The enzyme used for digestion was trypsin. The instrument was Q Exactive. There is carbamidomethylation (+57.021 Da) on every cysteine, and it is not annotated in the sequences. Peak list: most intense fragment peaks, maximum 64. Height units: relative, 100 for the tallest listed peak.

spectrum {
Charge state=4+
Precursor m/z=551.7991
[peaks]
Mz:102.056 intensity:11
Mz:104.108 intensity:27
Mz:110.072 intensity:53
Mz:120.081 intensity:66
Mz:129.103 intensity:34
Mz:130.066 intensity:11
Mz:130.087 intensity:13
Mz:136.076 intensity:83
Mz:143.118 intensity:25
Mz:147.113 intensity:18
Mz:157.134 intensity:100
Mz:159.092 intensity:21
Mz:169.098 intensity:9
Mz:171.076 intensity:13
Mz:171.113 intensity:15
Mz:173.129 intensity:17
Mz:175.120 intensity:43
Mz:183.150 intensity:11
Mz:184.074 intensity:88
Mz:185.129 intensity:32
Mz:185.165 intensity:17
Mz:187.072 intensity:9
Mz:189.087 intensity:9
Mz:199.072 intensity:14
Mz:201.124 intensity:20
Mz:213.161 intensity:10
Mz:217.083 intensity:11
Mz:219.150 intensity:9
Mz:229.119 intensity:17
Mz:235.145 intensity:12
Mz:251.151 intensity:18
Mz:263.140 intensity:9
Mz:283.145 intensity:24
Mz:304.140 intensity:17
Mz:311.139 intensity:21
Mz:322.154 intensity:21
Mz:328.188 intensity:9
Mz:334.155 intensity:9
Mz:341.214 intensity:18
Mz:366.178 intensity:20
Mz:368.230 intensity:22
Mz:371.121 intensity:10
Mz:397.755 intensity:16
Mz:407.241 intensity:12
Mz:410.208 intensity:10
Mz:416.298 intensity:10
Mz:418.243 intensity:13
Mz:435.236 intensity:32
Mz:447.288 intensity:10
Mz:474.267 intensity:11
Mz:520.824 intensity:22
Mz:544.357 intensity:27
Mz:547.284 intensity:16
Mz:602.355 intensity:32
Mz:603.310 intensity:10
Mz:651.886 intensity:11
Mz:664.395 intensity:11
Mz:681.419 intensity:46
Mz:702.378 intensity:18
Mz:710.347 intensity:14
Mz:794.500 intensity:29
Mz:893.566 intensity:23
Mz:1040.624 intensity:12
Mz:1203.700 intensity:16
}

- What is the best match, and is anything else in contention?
  1. AIESGDTDLVYFVLHQLKR (almost certain, 99%)

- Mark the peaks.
  102.056 immonium E | 110.072 immonium H | 120.081 immonium F | 136.076 immonium Y | 157.134 a2+ | 175.120 y1+ | 185.129 b2+ | 185.165 int(LV-CO) | 189.087 int(ES-CO) | 199.072 int(ES-H2O) | 201.124 int(DL-CO) | 213.161 int(LV) | 217.083 int(ES) | 229.119 int(DL) | 235.145 int(VY-CO) | 251.151 int(LH) | 263.140 int(VY) | 283.145 int(YF-CO) | 311.139 int(YF) | 328.188 int(DLV) | 341.214 y5++ | 397.755 y6++ | 410.208 int(VYF) | 416.298 y3+ | 447.288 y7++ | 520.824 y8++ | 544.357 y4+ | 602.355 y9++ | 651.886 y10++ | 664.395 y5-NH3+ | 681.419 y5+ | 794.500 y6+ | 893.566 y7+ | 1040.624 y8+ | 1203.700 y9+

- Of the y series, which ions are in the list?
  y1, y3, y4, y5, y6, y7, y8, y9 and y10.

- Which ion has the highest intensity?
  At m/z 157.134: a2+, corresponding to the first 2 residues (AI), charge 1+, minus CO.

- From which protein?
  Probable vacuolar protein sorting-associated protein 16 homolog (NCU06268, Q7SB72), residues 553 to 571.

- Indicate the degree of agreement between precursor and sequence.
  The theoretical m/z is 551.7982, which gives an error of +1.6 ppm.